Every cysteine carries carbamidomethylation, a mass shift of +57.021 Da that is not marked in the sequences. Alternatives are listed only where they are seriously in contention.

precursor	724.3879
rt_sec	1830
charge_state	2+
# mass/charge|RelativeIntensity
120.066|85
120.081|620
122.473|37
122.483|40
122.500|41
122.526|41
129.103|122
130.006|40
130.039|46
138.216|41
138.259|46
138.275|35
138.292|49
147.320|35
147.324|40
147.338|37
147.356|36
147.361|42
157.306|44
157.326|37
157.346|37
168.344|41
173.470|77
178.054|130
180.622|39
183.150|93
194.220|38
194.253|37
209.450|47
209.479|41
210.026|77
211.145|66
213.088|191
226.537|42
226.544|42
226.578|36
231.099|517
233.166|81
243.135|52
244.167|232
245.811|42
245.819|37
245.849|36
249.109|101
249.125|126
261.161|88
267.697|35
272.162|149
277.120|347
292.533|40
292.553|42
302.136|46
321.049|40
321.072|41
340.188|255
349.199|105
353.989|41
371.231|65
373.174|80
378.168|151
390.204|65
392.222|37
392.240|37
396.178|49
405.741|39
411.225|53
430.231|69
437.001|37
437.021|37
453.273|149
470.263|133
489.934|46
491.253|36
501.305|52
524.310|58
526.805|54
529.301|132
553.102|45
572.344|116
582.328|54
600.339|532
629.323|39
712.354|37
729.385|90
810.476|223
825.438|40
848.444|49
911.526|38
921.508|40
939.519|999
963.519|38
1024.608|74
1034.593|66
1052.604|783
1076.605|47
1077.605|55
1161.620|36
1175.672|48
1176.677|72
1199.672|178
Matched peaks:
120.066 y1
120.081 imm. F
211.145 b2-NH3
231.099 y2-H2O
233.166 int LF-CO
243.135 int IE
249.109 y2
249.125 int FE-CO
261.161 int LF
277.120 int FE
302.136 int VSD
340.188 int PIE
349.199 b7++
373.174 int SDVA
378.168 y3-H2O
390.204 int ELF
396.178 y3
405.741 b8++
411.225 int APIE
430.231 b4
453.273 int PIEL
470.263 b9++
491.253 y4-H2O
501.305 a5
526.805 b10++
529.301 b5
572.344 a6
582.328 b6-H2O
600.339 b6
729.385 int PIELFE
810.476 b8
848.444 y7
911.526 a9
921.508 b9-H2O
939.519 b9
1024.608 a10
1034.593 b10-H2O
1052.604 b10
1199.672 b11
Rank 1: KVSDVAPIELFET (prob. 99%)
Modifications: none
Elemental formula: C66H106N14O22
Precursor mass error: +0.4 ppm
Share of listed intensity explained: 67%
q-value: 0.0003
Protein match: Small ribosomal subunit protein uS7 (rpsG, Q1Q142)
Protein positions: 53-65
Neutral mass: 1446.761 Da
Cleavage: one end was not made by the enzyme

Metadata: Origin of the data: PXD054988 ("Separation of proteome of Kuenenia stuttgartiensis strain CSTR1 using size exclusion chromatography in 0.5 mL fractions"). Origin (species): Candidatus Kuenenia stuttgartensis. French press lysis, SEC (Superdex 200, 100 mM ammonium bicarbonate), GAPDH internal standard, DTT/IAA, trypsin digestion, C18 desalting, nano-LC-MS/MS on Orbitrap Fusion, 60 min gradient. Recorded for this sample: run type: fraction series; strain: CSTR1; material: cell extract; extract: size exclusion fraction F4 (0.5 mL); fraction: F4. The digesting enzyme was trypsin. How were the spectra acquired? On Orbitrap Fusion, using HCD.